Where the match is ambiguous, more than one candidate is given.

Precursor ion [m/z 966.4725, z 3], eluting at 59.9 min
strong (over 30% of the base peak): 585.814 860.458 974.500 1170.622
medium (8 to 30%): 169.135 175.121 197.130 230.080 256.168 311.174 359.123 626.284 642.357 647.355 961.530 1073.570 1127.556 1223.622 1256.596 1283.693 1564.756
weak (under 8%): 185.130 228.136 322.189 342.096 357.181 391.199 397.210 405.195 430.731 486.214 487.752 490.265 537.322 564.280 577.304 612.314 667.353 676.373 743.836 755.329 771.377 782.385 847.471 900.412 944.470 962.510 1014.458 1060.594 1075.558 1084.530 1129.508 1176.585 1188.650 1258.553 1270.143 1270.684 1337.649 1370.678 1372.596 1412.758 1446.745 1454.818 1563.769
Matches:
* DNEPGIEM[Oxidation]QVENLELPVNPSSVVSER, 99%
PTMs: oxidation on M8; Formula: C121H197N33O47S; Cleavages seen: 14 of 25; Species: Homo sapiens; Order not fixed by the main ion series: D1-N2, P4-I6, M8-L13, P19-S20, S21-V22, S24-E25
Matched peaks: 169.135 -> int. PV-CO, 175.121 -> y1, 197.130 -> int. PV, 228.136 -> int. QV, 230.080 -> b2, 311.174 -> int. PVN, 342.096 -> b3-NH3, 357.181 -> int. QVE, 359.123 -> b3, 391.199 -> y3, 397.210 -> int. EPGI, 430.731 -> y8++, 487.752 -> y9++, 490.265 -> y4, 577.304 -> y11-NH3++, 585.814 -> y11++, 626.284 -> b6, 642.357 -> y12++, 676.373 -> y6, 755.329 -> b7, 860.458 -> y8, 974.500 -> y9, 1073.570 -> y10, 1127.556 -> y20-H2O++, 1170.622 -> y11, 1270.143 -> y23++, 1412.758 -> y13

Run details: The sample derives from Homo sapiens. The peptide ions were fragmented by HCD.